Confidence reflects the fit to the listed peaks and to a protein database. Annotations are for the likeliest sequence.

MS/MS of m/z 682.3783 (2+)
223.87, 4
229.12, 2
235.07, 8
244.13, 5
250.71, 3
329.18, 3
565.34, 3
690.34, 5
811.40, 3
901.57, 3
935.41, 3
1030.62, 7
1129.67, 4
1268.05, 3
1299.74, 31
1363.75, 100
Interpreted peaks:
mz,ion
901.57,y8
1030.62,y9
1129.67,y10
565.34,y10^2+
235.07,b2
1363.75,p
Top candidate: SM(+15.99)VELLKVETAK (high, 90%)
Modifications: oxidation on M2
Molecular formula: C59H106N14O20S
Mass error: -0.6 ppm
Intensity explained: 67%
Cleavages seen: 3 of 11
Stretches of unproven order: S1-M2, L5-K12

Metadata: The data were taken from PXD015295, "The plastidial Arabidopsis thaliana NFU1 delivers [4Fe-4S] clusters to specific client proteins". Origin (species): Arabidopsis thaliana. The digestion used trypsin. Acquisition instrument: Q Exactive. Fragment peaks have been charge-reduced to 1+ wherever their charge could be determined.